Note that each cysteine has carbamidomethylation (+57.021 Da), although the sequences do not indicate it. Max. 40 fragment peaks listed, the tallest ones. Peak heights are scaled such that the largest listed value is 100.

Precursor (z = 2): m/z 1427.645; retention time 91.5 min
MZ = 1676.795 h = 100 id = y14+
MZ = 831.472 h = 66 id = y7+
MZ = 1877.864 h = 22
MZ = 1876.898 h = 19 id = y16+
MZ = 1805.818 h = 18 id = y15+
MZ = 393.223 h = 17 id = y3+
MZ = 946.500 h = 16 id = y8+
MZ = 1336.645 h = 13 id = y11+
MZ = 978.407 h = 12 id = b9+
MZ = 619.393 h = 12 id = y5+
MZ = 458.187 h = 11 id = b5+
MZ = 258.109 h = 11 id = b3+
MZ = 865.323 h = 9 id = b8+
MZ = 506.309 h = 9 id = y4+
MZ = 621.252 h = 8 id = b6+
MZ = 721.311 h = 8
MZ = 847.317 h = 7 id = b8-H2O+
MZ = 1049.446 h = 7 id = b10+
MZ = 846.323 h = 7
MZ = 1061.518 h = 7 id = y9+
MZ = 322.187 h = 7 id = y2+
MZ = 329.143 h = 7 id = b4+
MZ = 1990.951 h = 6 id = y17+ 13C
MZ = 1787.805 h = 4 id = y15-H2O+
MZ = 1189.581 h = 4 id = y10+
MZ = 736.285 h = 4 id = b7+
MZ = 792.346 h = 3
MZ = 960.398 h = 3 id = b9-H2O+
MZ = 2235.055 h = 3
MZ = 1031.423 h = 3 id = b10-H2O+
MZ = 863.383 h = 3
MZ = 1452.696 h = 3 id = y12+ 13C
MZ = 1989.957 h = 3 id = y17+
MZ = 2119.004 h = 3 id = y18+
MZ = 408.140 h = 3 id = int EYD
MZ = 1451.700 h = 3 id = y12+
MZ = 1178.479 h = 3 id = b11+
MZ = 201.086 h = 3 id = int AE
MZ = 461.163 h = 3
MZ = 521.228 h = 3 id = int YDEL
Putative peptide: DAAAEYDELAEPQDFQDDPDIIAFR
Confidence: very high, 99%
Mods: none
Molecular formula: C125H180N30O47
Theoretical neutral mass: 2853.2617 Da
Intensity explained: 89%
Backbone bonds with an ion: 19 of 24
Taxon: Homo sapiens
Measured neutral mass: 2853.275 Da

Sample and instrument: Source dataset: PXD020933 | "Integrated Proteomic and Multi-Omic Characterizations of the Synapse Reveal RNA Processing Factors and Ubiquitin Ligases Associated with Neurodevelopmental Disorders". The study covers Homo sapiens and Mus musculus. Recorded for this sample: strain: hiPSC-derived induced neurons; material: induced neurons; time: 3 weeks; extract: postsynaptic density fraction. The protease used was trypsin. Acquired on Q Exactive with HCD.